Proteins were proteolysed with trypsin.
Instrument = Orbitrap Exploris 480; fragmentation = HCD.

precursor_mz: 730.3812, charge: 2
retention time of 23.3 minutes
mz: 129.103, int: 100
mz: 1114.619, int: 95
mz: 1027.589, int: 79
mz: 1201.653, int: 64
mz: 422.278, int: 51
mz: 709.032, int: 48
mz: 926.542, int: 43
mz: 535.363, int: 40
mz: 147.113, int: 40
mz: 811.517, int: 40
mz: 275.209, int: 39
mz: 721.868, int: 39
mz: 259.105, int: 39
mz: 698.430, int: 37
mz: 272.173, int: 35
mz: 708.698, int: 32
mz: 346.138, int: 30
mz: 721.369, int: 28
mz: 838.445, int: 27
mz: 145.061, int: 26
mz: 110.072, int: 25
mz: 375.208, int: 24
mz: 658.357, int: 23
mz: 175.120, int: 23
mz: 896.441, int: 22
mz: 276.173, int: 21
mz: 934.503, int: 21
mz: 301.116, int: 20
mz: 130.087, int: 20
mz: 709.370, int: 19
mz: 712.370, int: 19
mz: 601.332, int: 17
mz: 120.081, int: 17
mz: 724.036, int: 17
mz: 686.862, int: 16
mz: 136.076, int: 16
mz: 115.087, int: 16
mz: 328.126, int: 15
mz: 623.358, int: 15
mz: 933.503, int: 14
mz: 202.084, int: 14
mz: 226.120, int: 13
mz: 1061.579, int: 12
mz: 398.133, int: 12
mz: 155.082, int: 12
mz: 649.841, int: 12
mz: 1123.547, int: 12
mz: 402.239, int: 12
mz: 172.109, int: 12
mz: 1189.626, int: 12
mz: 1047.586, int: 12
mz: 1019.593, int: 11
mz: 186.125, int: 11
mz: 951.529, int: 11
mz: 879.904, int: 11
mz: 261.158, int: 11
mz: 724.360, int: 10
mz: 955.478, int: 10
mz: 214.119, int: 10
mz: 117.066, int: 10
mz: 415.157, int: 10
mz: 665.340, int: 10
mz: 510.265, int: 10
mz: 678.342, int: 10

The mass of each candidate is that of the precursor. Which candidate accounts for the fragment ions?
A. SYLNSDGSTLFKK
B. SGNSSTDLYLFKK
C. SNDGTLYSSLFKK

B, peptide SGNSSTDLYLFKK. How many b and y ions match? 5 for A, 16 for B and 6 for C.

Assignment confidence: firm, 99%
Labelled peaks: 117.066 [a2] | 120.081 [Imm-F] | 129.103 [y1-H2O] | 130.087 [y1-NH3] | 136.076 [Imm-Y] | 145.061 [b2] | 147.113 [y1] | 202.084 [internal NS] | 259.105 [b3] | 275.209 [y2] | 276.173 [internal FK] | 328.126 [b4-H2O] | 346.138 [b4] | 415.157 [b5-H2O] | 422.278 [y3] | 535.363 [y4] | 601.332 [y10++] | 649.841 [y11-NH3++] | 658.357 [y11++] | 678.342 [y12-NH3++] | 686.862 [y12++] | 698.430 [y5] | 721.369 [prec-H2O++] | 721.868 [prec-NH3++] | 811.517 [y6] | 926.542 [y7] | 1027.589 [y8] | 1114.619 [y9] | 1201.653 [y10]